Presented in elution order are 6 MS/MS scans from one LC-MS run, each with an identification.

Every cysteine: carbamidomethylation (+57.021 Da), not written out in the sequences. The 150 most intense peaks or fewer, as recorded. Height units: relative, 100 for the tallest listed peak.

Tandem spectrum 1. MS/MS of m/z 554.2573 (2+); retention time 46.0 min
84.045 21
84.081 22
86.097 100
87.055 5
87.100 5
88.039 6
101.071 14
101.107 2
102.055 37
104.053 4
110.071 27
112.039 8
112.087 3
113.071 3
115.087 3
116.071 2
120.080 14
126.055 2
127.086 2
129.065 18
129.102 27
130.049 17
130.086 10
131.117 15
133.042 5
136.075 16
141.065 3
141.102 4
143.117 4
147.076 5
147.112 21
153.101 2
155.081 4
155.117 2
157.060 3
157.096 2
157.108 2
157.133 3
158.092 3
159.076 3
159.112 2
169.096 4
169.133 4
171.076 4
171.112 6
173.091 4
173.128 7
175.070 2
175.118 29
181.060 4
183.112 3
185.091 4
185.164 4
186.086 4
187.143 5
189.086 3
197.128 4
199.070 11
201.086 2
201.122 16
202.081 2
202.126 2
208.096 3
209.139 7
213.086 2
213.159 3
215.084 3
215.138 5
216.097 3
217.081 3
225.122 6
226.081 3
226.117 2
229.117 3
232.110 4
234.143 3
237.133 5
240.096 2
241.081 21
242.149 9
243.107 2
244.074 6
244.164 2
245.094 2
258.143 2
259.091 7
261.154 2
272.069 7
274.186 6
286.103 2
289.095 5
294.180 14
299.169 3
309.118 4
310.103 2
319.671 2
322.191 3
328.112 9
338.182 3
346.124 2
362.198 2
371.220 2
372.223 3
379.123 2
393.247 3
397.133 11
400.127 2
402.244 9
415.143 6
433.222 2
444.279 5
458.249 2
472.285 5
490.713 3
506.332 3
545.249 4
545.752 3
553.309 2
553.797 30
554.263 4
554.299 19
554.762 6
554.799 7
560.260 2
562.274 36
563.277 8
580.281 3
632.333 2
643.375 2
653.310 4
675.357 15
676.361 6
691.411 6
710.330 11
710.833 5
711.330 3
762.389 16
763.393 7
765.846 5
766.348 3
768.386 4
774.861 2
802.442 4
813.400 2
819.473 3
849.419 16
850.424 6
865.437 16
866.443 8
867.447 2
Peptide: [Acetyl]-SESSICQVR (very high)
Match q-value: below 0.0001 | Residues the ladder does not order: none
Interpreted peaks: y1 = 175.12; y2 = 274.19; y3 = 402.24; y4 = 562.27; y5 = 675.36; y5²⁺ = 338.18; y6 = 762.39; y7 = 849.42; b1 = 130.05; b2 = 259.09; b3 = 346.12; y1-H2O = 157.11; y1-NH3 = 158.09; b2-H2O = 241.08; b3-H2O = 328.11; b4-H2O = 415.14; a1 = 102.06; parent-H2O²⁺ = 545.25; Imm-E-H2O = 84.05; Imm-L/I = 86.10; Imm-Q = 101.07; Imm-R-NH3 = 112.09; Imm-C(cam) = 133.04; Imm-L/I 13C = 87.10; parent-H2O²⁺ 13C = 545.75; y4 13C = 563.28; y5 13C = 676.36; y6 13C = 763.39; y7 13C = 850.42

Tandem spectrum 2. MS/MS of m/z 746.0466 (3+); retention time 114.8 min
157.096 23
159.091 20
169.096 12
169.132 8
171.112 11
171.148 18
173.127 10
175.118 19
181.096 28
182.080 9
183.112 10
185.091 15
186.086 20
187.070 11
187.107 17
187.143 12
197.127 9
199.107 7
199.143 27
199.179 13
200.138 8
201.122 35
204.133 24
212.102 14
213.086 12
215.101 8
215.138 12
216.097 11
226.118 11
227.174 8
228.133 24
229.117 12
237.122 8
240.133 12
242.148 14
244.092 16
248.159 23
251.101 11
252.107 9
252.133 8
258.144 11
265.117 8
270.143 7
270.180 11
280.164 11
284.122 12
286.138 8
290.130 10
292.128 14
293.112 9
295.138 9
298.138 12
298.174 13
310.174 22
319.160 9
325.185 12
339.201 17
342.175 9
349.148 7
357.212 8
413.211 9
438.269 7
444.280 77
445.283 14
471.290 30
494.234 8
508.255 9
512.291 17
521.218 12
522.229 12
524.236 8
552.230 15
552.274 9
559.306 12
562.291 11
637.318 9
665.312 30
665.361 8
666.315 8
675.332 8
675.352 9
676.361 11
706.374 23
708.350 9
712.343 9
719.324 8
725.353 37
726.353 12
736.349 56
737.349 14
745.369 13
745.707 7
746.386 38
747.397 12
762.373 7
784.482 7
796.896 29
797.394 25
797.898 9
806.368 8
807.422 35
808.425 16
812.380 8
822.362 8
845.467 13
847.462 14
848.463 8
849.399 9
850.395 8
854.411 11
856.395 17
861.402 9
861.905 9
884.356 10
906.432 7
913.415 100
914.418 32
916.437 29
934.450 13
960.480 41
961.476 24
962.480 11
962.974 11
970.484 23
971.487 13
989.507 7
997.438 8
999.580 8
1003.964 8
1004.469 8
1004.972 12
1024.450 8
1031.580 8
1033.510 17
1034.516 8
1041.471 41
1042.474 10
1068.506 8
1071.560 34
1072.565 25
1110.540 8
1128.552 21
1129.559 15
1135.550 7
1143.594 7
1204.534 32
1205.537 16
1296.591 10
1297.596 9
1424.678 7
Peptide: GVLNANLNPSQGTYTFDPVTK (high)
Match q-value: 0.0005 | Residues the ladder does not order: G1-V2, N4-Q11, G12-T13, P18-V19, T20-K21
Interpreted peaks: y2 = 248.16; y4 = 444.28; y5 = 559.31; y6 = 706.37; y7 = 807.42; y8 = 970.48; y10 = 1128.55; b2 = 157.10; b3 = 270.18; y10-H2O = 1110.54; y13-NH3²⁺ = 712.34; b6-NH3 = 552.27; b7-NH3 = 665.36; y4 13C = 445.28; y7 13C = 808.43; y8 13C = 971.49; y10 13C = 1129.56

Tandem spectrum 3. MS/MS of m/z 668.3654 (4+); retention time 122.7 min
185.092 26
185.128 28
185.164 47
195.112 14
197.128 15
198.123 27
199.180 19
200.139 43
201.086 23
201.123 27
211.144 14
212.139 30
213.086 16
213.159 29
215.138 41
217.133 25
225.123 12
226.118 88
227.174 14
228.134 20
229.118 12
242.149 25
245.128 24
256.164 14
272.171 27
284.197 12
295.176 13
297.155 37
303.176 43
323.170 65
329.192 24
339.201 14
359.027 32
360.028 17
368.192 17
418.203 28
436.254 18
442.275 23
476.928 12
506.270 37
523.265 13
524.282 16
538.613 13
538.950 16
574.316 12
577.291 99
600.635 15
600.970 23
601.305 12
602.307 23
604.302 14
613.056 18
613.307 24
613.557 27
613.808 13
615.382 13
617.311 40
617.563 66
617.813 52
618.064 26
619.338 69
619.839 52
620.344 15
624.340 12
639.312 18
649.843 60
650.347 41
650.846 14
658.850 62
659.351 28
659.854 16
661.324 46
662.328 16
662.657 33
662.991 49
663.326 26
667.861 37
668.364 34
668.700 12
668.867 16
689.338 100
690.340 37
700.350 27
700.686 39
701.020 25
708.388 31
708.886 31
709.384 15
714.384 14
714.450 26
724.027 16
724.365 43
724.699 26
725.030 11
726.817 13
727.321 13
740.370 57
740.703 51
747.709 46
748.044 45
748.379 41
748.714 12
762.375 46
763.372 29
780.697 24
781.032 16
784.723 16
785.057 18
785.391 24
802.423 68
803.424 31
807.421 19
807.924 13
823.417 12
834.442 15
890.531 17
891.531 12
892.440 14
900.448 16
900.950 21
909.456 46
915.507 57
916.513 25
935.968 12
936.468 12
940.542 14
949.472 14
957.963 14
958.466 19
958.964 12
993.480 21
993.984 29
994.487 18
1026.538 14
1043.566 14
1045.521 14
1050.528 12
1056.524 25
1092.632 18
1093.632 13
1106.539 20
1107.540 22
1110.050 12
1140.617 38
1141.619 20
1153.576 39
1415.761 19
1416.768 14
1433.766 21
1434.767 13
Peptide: VLSTVHVHSSVTSVPPQLLSCLGPR (very high)
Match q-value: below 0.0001 | Residues the ladder does not order: V1-L2, S3-S10, V11-T12, S13-V14, P24-R25
Interpreted peaks: y2 = 272.17; y3 = 329.19; y4 = 442.28; y5 = 602.31; y6 = 689.34; y7 = 802.42; y8 = 915.51; y9 = 1043.57; y10 = 1140.62; y11²⁺ = 619.34; b2 = 213.16; b10²⁺ = 524.28; b12²⁺ = 624.34; b14 = 1433.77; y9-NH3 = 1026.54; b13-H2O²⁺ = 658.85; b14-H2O = 1415.76; b14-H2O²⁺ = 708.39; a2 = 185.16; parent⁴⁺ = 668.36; int. PPQ = 323.17; int. PQL = 339.20; int. PPQL = 436.25; y11²⁺ 13C = 619.84; y11²⁺ 13C2 = 620.34; b13-H2O²⁺ 13C = 659.35; b13-H2O²⁺ 13C2 = 659.85; y6 13C = 690.34; b14-H2O²⁺ 13C = 708.89; b14-H2O²⁺ 13C2 = 709.38; y7 13C = 803.42; y8 13C = 916.51; y10 13C = 1141.62; b14-H2O 13C = 1416.77; b14 13C = 1434.77

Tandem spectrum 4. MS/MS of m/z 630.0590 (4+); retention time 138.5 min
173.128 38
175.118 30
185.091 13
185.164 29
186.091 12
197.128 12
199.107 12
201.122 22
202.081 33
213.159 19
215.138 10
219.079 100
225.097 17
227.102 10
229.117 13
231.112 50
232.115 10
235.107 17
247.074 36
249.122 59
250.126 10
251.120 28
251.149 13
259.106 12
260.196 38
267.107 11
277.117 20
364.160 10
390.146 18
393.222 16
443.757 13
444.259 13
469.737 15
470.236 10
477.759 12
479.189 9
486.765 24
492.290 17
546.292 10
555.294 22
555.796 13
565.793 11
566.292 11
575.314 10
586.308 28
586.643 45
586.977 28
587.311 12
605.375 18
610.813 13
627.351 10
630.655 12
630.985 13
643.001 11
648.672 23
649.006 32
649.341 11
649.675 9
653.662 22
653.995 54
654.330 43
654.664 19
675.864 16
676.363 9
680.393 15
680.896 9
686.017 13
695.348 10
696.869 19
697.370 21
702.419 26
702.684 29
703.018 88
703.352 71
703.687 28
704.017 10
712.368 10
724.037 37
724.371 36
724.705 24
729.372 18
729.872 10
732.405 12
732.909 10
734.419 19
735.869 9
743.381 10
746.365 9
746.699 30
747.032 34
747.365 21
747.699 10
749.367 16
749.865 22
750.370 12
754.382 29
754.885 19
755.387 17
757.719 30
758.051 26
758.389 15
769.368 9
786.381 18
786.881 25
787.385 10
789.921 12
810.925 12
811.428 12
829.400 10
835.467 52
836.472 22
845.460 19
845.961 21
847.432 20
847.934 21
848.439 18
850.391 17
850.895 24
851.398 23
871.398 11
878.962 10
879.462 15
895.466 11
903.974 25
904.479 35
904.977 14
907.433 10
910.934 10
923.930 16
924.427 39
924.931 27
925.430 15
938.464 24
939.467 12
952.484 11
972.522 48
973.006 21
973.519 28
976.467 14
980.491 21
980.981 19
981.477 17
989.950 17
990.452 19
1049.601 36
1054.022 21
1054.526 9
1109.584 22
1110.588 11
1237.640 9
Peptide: DMTPEHLDDILQHHTEIVFAR (very high)
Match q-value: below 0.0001 | Residues the ladder does not order: D1-M2, P4-E5, F19-A20
Interpreted peaks: y1 = 175.12; y3 = 393.22; y4 = 492.29; y5 = 605.38; y6 = 734.42; y7 = 835.47; y8 = 972.52; y8²⁺ = 486.77; y9 = 1109.58; y9²⁺ = 555.29; y10 = 1237.64; y11²⁺ = 675.86; y12²⁺ = 732.41; y13²⁺ = 789.92; y14²⁺ = 847.43; y15²⁺ = 903.97; y16³⁺ = 648.67; y18³⁺ = 724.04; y19³⁺ = 757.72; b2 = 247.07; y8-H2O²⁺ = 477.76; y9-H2O²⁺ = 546.29; y10-NH3²⁺ = 610.81; y15-NH3²⁺ = 895.47; a2 = 219.08; int. PEH = 364.16; y9²⁺ 13C = 555.80; y16³⁺ 13C = 649.01; y16³⁺ 13C2 = 649.34; y16³⁺ 13C3 = 649.68; y11²⁺ 13C = 676.36; y18³⁺ 13C = 724.37; y18³⁺ 13C2 = 724.71; y12²⁺ 13C = 732.91; y19³⁺ 13C = 758.05; y19³⁺ 13C2 = 758.39; y7 13C = 836.47; y14²⁺ 13C = 847.93; y14²⁺ 13C2 = 848.44; y15²⁺ 13C = 904.48; y15²⁺ 13C2 = 904.98; y8 13C = 973.52; y9 13C = 1110.59

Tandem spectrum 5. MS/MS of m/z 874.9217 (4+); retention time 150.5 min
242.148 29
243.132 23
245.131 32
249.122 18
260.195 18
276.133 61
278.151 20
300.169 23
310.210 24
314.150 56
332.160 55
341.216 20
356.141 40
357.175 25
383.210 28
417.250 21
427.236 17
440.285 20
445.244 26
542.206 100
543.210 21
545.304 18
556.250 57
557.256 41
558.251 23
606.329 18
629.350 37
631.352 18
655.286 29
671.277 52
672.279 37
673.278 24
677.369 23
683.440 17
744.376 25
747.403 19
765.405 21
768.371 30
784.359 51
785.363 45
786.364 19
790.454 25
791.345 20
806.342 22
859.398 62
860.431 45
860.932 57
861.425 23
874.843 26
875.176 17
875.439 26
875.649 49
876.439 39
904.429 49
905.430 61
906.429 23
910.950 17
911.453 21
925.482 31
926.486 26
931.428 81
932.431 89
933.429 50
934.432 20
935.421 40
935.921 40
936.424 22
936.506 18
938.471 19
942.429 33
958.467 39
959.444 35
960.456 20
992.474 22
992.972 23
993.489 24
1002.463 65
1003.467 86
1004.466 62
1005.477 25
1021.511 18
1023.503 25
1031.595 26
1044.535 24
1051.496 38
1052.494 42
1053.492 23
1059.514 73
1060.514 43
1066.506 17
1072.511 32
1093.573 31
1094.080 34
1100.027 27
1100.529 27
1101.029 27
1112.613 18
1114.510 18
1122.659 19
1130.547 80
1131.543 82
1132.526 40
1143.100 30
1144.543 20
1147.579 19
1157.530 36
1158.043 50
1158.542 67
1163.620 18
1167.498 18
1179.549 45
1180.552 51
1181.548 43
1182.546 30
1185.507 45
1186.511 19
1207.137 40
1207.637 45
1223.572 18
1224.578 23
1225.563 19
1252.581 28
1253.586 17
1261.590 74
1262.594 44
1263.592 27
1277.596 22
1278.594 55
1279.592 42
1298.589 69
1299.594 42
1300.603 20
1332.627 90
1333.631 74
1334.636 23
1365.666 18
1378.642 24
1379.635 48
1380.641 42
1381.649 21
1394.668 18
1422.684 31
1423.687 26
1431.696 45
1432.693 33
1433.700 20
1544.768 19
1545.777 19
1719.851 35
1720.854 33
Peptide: DLQADGSHPTYIPEEADILVAMATVDDFVAHR (high)
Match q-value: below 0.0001 | Residues the ladder does not order: D1-Q3, A4-Y11, E14-I18, F28-V29, A30-R32
Interpreted peaks: y3 = 383.21; y5 = 629.35; y6 = 744.38; y7 = 859.40; y8 = 958.47; y9 = 1059.51; y10 = 1130.55; y11 = 1261.59; y12 = 1332.63; y13 = 1431.70; y14 = 1544.77; y19²⁺ = 1051.50; y20²⁺ = 1100.03; b3 = 357.18; b11 = 1185.51; b12 = 1298.59; y21-H2O²⁺ = 1147.58; b8-H2O = 806.34; b11-H2O = 1167.50; int. PEE = 356.14; int. PEEAD = 542.21; int. PEEADI = 655.29; int. PEEAD 13C = 543.21; y9 13C = 1060.51; y20²⁺ 13C = 1100.53; y20²⁺ 13C2 = 1101.03; y10 13C = 1131.54; b11 13C = 1186.51; y11 13C = 1262.59; y11 13C2 = 1263.59; b12 13C = 1299.59; b12 13C2 = 1300.60; y12 13C = 1333.63; y12 13C2 = 1334.64; y13 13C = 1432.69; y13 13C2 = 1433.70; y14 13C = 1545.78

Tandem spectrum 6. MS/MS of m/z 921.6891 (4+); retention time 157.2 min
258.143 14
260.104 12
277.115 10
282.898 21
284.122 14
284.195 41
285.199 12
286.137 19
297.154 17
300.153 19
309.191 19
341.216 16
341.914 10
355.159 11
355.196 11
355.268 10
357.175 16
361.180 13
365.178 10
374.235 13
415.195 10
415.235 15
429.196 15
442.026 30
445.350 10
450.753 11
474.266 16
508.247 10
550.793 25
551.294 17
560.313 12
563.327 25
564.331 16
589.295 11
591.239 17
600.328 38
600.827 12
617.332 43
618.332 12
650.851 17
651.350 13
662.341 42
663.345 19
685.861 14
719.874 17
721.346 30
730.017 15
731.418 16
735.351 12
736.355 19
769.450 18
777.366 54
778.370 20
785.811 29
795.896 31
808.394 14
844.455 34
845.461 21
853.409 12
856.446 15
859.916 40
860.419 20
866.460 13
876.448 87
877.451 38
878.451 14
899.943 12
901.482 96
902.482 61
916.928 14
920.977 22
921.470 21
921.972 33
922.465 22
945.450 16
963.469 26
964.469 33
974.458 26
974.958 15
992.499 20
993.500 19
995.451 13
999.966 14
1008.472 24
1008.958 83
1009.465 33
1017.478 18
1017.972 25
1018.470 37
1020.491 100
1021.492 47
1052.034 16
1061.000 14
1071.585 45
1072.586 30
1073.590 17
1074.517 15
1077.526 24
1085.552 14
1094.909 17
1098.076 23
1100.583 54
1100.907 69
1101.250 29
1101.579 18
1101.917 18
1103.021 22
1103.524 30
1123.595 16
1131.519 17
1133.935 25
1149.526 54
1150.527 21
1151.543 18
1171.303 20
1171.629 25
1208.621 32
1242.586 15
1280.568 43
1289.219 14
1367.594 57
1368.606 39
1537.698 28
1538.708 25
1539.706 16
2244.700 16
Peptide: HITIGGLHAAEVTSSDENGGSIGLSMEGSVDTSLGER (very high)
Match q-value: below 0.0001 | Residues the ladder does not order: H1-H8, A10-E11, S14-E17, G20-S21, T32-S33, G35-R37
Interpreted peaks: y3 = 361.18; y4 = 474.27; y6 = 662.34; y7 = 777.37; y8 = 876.45; y9 = 963.47; y10 = 1020.49; y11 = 1149.53; y12 = 1280.57; y13 = 1367.59; y15 = 1537.70; b8²⁺ = 415.24; b9²⁺ = 450.75; b11 = 1100.58; b11²⁺ = 550.79; b12²⁺ = 600.33; b13²⁺ = 650.85; b17²⁺ = 859.92; b18²⁺ = 916.93; b19²⁺ = 945.45; b21²⁺ = 1017.48; b23³⁺ = 735.35; y11-H2O = 1131.52; y20-H2O²⁺ = 974.46; b21-H2O²⁺ = 1008.47; b21-NH3²⁺ = 1008.96; a11 = 1072.59; int. GSI = 258.14; int. IGL = 284.20; int. AEV = 300.15; int. IGGL = 341.22; int. IGL 13C = 285.20; b11²⁺ 13C = 551.29; b12²⁺ 13C = 600.83; b13²⁺ 13C = 651.35; y6 13C = 663.35; y7 13C = 778.37; b17²⁺ 13C = 860.42; y8 13C = 877.45; y8 13C2 = 878.45; y20-H2O²⁺ 13C = 974.96; b21-NH3²⁺ 13C = 1009.47; b21²⁺ 13C = 1017.97; b21²⁺ 13C2 = 1018.47; y10 13C = 1021.49; a11 13C = 1073.59; b11 13C = 1101.58; y11 13C = 1150.53; y13 13C = 1368.61; y15 13C = 1538.71; y15 13C2 = 1539.71

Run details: The sample was taken from Sparus aurata. Sample details: material: skin mucus; treatment: hypoxia. Proteins were cut into peptides with trypsin. Measured on Q Exactive.